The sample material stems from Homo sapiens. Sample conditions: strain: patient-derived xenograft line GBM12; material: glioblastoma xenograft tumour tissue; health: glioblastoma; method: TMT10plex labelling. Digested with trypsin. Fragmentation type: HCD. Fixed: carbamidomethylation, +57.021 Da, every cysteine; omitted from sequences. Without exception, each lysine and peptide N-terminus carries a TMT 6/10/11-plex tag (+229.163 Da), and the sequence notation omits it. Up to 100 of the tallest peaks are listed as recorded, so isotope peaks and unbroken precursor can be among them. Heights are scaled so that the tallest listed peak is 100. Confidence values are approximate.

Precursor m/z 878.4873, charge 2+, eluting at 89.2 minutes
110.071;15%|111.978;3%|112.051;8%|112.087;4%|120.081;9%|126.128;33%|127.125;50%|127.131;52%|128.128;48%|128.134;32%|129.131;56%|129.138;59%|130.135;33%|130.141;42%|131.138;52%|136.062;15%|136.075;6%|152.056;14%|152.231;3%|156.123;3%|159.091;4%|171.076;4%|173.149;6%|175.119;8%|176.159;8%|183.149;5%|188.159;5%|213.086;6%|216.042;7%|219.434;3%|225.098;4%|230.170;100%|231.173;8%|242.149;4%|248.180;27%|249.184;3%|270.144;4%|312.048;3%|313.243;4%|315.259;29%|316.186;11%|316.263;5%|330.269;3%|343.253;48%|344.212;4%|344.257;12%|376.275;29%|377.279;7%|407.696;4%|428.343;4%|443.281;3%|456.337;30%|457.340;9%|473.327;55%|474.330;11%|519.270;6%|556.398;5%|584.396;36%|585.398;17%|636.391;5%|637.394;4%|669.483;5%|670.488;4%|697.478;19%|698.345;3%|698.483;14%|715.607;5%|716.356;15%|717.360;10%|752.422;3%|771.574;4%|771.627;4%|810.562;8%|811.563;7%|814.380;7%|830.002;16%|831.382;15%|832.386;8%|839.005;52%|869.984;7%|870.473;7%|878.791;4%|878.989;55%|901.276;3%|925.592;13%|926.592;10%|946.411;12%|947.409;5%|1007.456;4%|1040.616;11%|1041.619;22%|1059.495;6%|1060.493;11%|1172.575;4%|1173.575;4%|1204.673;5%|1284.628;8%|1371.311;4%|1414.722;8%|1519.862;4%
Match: IIQLLDDY[+79.9663]PK
Estimated confidence: 99%
Backbone bonds with an ion: 9 of 9
Order not fixed by the main ion series: none
Fragment annotation: y(1) (376.275), y(2) (473.327), y(3) (716.356), y(4) (831.382), y(5) (946.411), y(6) (1059.495), y(7) (1172.575), b(1) (343.253), b(2) (456.337), b(3) (584.396), b(4) (697.478), b(5) (810.562), b(6) (925.592), b(7) (1040.616), y(3)-H2O (698.345), a(1) (315.259), a(2) (428.343), a(3) (556.398), a(4) (669.483), imm Y (136.075), imm Y(ph) (216.042), intact tag (230.170), reporter ion (126.128), reporter ion (127.125), reporter ion (127.131), reporter ion (128.128), reporter ion (128.134), reporter ion (129.131), reporter ion (129.138), reporter ion (130.135), reporter ion (130.141), reporter ion (131.138), intact tag iso1 (231.173), a(1) iso1 (316.263), b(1) iso1 (344.257), y(1) iso1 (377.279), b(2) iso1 (457.340), y(2) iso1 (474.330), b(3) iso1 (585.398), a(4) iso1 (670.488), b(4) iso1 (698.483), y(3) iso1 (717.360), b(5) iso1 (811.563), y(4) iso1 (832.386), b(6) iso1 (926.592), y(5) iso1 (947.409), y(7) iso1 (1173.575)